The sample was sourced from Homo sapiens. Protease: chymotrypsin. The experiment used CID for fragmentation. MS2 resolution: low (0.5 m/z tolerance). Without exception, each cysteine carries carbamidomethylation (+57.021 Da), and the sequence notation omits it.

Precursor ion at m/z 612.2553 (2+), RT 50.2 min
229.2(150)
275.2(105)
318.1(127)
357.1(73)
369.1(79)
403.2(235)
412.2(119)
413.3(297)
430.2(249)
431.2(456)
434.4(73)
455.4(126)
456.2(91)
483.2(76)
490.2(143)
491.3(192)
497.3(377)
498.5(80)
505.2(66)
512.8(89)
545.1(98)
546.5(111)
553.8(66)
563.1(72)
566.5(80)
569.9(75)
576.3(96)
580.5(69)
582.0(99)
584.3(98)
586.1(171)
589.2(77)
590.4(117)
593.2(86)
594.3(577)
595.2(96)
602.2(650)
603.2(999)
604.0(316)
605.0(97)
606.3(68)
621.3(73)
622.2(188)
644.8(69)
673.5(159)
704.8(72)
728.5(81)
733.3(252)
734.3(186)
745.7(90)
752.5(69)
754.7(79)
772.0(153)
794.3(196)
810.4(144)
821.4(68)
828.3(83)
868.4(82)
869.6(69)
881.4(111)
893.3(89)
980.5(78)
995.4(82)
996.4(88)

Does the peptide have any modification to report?
No reportable modification.

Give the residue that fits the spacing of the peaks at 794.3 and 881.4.
The observed gap, 87.1, agrees with the residue mass of serine (S), 87.0.

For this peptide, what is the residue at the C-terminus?
Leucine or isoleucine [L/I].

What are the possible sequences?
{"GVSSCMGDSGGPL": "99%"}

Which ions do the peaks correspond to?
229.2 y2, 430.2 y5, 545.1 y6, 602.2 y7, 733.3 y8, 893.3 y9, 980.5 y10, 491.3 b5, 622.2 b6, 794.3 b8, 881.4 b9, 995.4 b11, 412.2 y5-H2O, 603.2 precursor-H2O^2

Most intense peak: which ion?
The peak at m/z 603.2 belongs to precursor-H2O^2, i.e. the whole peptide after loss of water.

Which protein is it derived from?
Chymotrypsinogen B2 (CTRB2, Q6GPI1), residues 205 to 217 (not unique: other genes encoding it, 3).

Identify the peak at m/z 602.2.
It is y7 at m/z 602.2: the last 7 residues (GDSGGPL), charge 1+.

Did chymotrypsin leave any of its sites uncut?
No.